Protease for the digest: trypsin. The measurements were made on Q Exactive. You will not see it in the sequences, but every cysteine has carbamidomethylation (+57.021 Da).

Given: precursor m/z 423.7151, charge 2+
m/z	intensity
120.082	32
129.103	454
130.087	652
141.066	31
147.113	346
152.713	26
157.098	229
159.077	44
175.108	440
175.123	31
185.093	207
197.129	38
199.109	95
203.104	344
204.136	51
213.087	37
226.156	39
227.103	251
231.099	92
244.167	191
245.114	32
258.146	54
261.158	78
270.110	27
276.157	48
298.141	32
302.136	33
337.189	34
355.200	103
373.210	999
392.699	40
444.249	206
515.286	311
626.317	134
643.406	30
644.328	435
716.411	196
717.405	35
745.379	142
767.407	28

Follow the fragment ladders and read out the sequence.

The precursor's neutral mass is 845.416 Da, given m/z 423.7151 and charge 2+.

Starting from water plus a proton (19.018), the y series reads from the C-terminus:
y1 147.113: +128.095 = K
y2 276.157: +129.044 = E
y3 373.210: +97.053 = P
y4 444.249: +71.039 = A
y5 515.286: +71.037 = A
y6 644.328: +129.042 = E
y7 745.379: +101.051 = T
Mass difference, last y ion to MH+: 101.04 = T

The spectrum matches TTEAAPEK, whose calculated mass is 845.413 Da.

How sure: 99%
Annotated peaks: 129.103: y1-H2O, 130.087: y1-NH3, 147.113: y1, 175.108: a2, 185.093: b2-H2O, 199.109: int PE-CO, 203.104: b2, 213.087: int TE-H2O, 227.103: int PE, 231.099: int TE, 258.146: y5++, 276.157: y2, 298.141: int APE, 302.136: int TEA, 355.200: y3-H2O, 373.210: y3, 444.249: y4, 515.286: y5, 626.317: y6-H2O, 644.328: y6, 745.379: y7